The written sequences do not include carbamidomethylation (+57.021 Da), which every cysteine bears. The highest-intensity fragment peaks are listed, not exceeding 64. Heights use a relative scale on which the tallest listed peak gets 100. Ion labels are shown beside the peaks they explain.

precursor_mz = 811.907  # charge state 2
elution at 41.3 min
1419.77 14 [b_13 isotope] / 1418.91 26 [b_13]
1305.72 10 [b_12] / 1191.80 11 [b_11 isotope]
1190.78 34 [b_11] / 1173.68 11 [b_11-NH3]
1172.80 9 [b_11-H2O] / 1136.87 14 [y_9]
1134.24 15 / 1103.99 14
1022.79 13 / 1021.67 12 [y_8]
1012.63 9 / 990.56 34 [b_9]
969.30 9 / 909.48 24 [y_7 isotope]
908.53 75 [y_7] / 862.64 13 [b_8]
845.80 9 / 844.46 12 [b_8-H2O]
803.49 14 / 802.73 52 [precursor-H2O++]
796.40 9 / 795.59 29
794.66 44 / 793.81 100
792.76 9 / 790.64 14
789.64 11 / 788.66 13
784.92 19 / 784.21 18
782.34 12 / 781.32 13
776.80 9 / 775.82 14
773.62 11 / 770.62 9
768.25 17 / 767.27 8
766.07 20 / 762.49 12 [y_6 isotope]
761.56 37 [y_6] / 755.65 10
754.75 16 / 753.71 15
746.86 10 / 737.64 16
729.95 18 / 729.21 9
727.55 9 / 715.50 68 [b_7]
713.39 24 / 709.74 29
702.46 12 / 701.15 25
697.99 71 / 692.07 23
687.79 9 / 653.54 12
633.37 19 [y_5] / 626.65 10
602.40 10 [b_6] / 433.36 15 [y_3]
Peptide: GINTTDIFQTVDLW
Assignment confidence: 0.99
Mods: none; Formula: C74H111N17O24; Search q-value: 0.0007

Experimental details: Organism of origin: Homo sapiens. Experimental condition: strain: Expi293F; material: purified protein from PI-PLC-released cell supernatant; genotype: transient expression of HA-NTNG2; extract: HA affinity purification, in-gel chymotrypsin digest. Digestion enzyme: chymotrypsin. Spectrometer: LTQ Orbitrap Velos. Low-resolution MS/MS; allow 0.5 m/z on fragment masses.